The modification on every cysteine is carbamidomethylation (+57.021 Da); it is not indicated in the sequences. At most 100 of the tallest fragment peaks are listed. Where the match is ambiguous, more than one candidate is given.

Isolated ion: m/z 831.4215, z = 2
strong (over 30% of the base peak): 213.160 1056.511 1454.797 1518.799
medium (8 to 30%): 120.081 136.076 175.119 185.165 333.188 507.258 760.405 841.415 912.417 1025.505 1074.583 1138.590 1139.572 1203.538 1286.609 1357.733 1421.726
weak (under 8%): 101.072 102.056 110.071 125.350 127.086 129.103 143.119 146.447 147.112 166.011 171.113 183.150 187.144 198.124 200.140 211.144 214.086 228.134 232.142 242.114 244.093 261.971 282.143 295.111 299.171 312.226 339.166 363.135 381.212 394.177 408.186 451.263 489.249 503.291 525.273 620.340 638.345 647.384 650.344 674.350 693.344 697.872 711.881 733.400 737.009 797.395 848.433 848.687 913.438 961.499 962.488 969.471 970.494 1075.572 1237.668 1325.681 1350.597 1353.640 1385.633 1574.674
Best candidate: VLVFM[+15.9949]SQFNEYIR (0.99)
Modified residues: oxidation on M5; Calculated mass: 1660.8283 Da; Precursor mass error: +0.1 ppm; Backbone bonds with an ion: 8 of 12; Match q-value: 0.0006; Residues the ladder does not order: V1-L2, F8-E10, Y11-I12
Peak annotations:
imm. Q	101.072
imm. E	102.056
imm. F	120.081
imm. Y	136.076
y1	175.119
a2	185.165
b2	213.160
b3	312.226
int. VFM[+15.9949]	394.177
y3	451.263
int. LVFM[+15.9949]	507.258
y6	841.415
y7	969.471
y8	1056.511
y9	1203.538
y10-CH4SO	1286.609
y10	1350.597
Probably mixed in: SGPPSVLIDM[+15.9949]FGISAR (2+), giving b3 242.114, y3 333.188, b4 339.166, y5 503.291, b7 638.345, y7 797.395, y8 912.417, y9 1025.505, y10 1138.590

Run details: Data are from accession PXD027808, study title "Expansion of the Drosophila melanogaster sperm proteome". The analysed material came from Drosophila melanogaster. Sample conditions: strain: w1118; material: sperm from seminal vesicles; time: 7 days old; medium: cornmeal medium. The digesting enzyme was trypsin. Instrument = Q Exactive.